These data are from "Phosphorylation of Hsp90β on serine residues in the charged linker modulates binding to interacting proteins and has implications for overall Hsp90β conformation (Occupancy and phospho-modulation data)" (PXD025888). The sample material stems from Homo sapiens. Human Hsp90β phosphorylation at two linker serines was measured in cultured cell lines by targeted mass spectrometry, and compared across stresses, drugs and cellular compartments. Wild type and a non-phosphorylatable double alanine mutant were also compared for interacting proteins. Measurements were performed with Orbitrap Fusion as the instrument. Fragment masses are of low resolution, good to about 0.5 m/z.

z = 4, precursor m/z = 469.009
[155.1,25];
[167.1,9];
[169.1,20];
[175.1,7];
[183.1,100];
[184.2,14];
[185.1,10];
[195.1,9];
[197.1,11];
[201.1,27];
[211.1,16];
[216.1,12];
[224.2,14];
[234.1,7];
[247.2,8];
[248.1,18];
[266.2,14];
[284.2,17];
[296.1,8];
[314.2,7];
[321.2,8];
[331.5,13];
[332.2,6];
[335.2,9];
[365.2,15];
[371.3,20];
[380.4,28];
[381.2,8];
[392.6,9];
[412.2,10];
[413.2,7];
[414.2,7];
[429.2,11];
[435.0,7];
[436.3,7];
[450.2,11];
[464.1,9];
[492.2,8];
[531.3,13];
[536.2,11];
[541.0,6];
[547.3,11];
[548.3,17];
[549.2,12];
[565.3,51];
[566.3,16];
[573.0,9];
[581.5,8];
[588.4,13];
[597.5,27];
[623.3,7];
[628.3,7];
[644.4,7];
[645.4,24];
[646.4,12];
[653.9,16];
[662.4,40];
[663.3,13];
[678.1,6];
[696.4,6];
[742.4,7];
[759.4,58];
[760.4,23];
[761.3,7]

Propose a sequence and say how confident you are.
EVDSK(+8)PVSQK(+8)PPPPSEK(+8)
Certainty: confident

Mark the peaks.
m/z 759.4: y7
m/z 565.3: y5
m/z 662.4: y6
m/z 380.4: y7^2+
m/z 201.1: a2
m/z 155.1: y1
m/z 760.4: y7 isotope
m/z 548.3: y5-NH3
m/z 284.2: y2
m/z 566.3: y5 isotope
m/z 653.9: y12^2+
m/z 211.1: b2-H2O
m/z 266.2: y2-H2O
m/z 663.3: y6 isotope
m/z 450.2: y4-H2O
m/z 644.4: y6-H2O
m/z 742.4: y7-NH3

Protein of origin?
BAG family molecular chaperone regulator 3 (BAG3, O95817), residues 345 to 361.

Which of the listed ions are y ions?
y1, y2, y5, y6, y7 and y12.

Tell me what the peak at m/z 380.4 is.
The peak at m/z 380.4 is assigned to y7^2+, which represents the last 7 residues (PPPPSEK), charge 2+.